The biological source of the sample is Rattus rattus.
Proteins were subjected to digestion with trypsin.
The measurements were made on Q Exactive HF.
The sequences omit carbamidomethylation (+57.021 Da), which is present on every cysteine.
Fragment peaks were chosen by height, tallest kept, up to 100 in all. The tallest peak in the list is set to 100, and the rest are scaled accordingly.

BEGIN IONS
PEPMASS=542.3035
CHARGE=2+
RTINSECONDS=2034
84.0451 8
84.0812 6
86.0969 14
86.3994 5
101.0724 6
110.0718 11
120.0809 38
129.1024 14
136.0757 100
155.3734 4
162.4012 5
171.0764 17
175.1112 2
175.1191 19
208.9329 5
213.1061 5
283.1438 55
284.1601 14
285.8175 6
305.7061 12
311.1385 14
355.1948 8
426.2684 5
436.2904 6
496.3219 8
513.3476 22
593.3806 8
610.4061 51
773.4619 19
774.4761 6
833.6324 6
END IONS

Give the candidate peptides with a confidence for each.
#1 YFYPPLKR [0.98]

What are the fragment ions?
84.0812 is imm(K-NH3); 86.0969 is imm(L/I); 120.0809 is imm(F); 136.0757 is imm(Y); 175.1191 is y1; 283.1438 is a2; 305.7061 is y5^2; 311.1385 is b2; 436.2904 is PPLK internal; 496.3219 is y4-NH3; 513.3476 is y4; 593.3806 is y5-NH3; 610.4061 is y5; 773.4619 is y6

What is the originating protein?
Integrin-binding sialoprotein (Ibsp, P13839, Rattus norvegicus), residues 51 to 58.

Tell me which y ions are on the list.
y1, y4, y5 and y6.

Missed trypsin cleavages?
n = 1; after K7.